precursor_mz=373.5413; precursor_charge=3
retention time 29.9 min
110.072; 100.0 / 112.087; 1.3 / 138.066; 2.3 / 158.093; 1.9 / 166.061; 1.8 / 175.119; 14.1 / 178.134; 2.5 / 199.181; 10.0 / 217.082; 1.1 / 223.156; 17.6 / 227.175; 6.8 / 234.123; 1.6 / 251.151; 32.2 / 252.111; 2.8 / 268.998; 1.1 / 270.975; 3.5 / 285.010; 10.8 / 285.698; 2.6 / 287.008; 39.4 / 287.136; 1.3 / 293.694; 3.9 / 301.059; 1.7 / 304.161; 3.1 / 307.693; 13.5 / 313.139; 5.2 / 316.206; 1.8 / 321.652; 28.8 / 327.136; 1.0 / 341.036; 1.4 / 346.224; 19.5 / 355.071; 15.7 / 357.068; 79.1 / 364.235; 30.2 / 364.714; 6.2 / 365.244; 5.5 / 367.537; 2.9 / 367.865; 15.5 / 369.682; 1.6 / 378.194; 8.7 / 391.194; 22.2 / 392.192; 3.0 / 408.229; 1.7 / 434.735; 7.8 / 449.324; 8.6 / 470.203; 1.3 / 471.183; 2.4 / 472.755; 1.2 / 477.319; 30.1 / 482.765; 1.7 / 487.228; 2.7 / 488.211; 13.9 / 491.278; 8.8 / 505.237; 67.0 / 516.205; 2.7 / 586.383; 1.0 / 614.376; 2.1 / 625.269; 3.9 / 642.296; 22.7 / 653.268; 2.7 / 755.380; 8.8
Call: HLLIHNSER
How sure: 99%
PTMs: none | Elemental formula: C48H79N17O14 | Mass error: +2.5 ppm | From protein: PR domain zinc finger protein 5 (PRDM5, Q9NQX1) | Position in protein: 422-430 | Taxon: Homo sapiens | Neutral mass: 1117.602 Da | Residues whose order the peaks leave open: none
Identified fragments: 110.072 -> immonium H, 505.237 -> y4, 251.151 -> b2, 364.235 -> b3, 477.319 -> b4, 321.652 -> y5++, 642.296 -> y5, 391.194 -> y3, 346.224 -> b3-H2O, 223.156 -> a2, 367.865 -> p-NH3+++, 175.119 -> y1, 488.211 -> y4-NH3, 307.693 -> b5++, 199.181 -> int LL-CO, 491.278 -> y8++, 755.380 -> y6, 378.194 -> y6++, 449.324 -> a4, 434.735 -> y7++, 227.175 -> int LL, 364.714 -> b6++, 313.139 -> y5-NH3++, 625.269 -> y5-NH3, 304.161 -> y2, 367.537 -> p-H2O+++, 252.111 -> int HN, 487.228 -> y4-H2O, 614.376 -> b5, 158.093 -> y1-NH3, 408.229 -> b7++, 482.765 -> y8-NH3++, 369.682 -> y6-NH3++, 287.136 -> y2-NH3, 112.087 -> immonium R-NH3, 472.755 -> b8++, 217.082 -> int SE, 586.383 -> a5

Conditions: The analysed material came from Homo sapiens. Proteolytic enzyme: trypsin. Fragment ions were generated by HCD.